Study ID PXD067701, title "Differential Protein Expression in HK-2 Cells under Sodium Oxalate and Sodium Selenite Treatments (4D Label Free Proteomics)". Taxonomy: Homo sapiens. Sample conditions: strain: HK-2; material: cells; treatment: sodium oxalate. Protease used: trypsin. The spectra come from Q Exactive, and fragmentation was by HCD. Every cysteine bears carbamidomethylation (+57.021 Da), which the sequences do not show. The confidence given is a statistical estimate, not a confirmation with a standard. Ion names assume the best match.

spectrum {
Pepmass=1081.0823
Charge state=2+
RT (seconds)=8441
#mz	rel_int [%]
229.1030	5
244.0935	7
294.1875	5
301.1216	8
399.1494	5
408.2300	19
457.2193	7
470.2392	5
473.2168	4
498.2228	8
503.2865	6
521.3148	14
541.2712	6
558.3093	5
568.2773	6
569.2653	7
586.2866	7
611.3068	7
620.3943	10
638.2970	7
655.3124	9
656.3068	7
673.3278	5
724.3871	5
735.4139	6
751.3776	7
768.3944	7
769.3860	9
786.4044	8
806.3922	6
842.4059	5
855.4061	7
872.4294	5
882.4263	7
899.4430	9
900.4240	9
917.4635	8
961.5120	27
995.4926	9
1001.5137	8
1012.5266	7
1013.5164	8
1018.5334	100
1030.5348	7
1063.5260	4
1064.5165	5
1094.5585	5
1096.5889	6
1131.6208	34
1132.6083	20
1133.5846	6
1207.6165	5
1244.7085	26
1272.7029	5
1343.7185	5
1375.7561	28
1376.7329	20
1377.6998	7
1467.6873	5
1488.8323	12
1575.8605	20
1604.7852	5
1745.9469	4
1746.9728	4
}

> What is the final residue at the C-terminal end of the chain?
It is lysine (K).

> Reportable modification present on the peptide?
The answer is no.

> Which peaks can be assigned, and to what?
294.1875 = y_2 +FK; 408.2300 = y_3 +N; 521.3148 = y_4 +I; 735.4139 = y_6 +DV; 961.5120 = y_8 +PE; 1018.5334 = y_9 +G; 1131.6208 = y_10 +I; 1244.7085 = y_11 +L; 1375.7561 = y_12 +M; 1488.8323 = y_13 +L; 1575.8605 = y_14 +S; 586.2866 = b_6; 673.3278 = b_7 +S; 786.4044 = b_8 +L; 917.4635 = b_9 +M; 1030.5348 = b_10 +L; 1001.5137 = y_9-NH3; 568.2773 = b_6-H2O; 569.2653 = b_6-NH3; 655.3124 = b_7-H2O; 656.3068 = b_7-NH3; 768.3944 = b_8-H2O; 769.3860 = b_8-NH3; 899.4430 = b_9-H2O; 900.4240 = b_9-NH3; 1012.5266 = b_10-H2O; 1013.5164 = b_10-NH3; 244.0935 = int. NE

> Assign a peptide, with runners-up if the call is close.
ATNEGLSLMLIGPEDVINFK (confidence 99%)